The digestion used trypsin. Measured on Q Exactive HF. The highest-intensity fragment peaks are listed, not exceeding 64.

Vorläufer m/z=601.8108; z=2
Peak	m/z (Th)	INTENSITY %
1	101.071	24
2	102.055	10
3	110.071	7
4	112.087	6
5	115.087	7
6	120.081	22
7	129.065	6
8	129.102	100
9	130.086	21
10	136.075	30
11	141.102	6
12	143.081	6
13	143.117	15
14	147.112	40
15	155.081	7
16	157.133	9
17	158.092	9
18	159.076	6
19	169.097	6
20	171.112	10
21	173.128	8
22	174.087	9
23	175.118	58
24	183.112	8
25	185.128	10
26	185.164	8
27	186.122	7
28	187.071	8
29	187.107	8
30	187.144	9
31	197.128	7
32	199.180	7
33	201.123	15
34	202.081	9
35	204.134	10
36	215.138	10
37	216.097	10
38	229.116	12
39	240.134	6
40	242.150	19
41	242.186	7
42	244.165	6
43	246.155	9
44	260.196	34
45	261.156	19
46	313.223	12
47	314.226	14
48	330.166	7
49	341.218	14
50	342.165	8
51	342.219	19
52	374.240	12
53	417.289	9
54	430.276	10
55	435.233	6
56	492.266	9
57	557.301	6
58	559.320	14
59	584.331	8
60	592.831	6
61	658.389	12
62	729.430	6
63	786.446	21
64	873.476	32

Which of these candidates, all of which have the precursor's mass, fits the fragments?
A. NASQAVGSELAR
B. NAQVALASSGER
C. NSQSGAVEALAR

C = NSQSGAVEALAR. In terms of matched b and y ions, the counts are 2 for A, 1 for B and 9 for C.

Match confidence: confident
Peak annotations:
175.118  y1 +R
246.155  y2 +A
430.276  y4 +AL
559.320  y5 +E
658.389  y6 +V
729.430  y7 +A
786.446  y8 +G
873.476  y9 +S
202.081  b2 +NS
158.092  y1-17
342.219  y3-17
492.266  y10-18^2
174.087  a2
216.097  int SGA
101.071  imm Q
102.055  imm E
112.087  imm R-17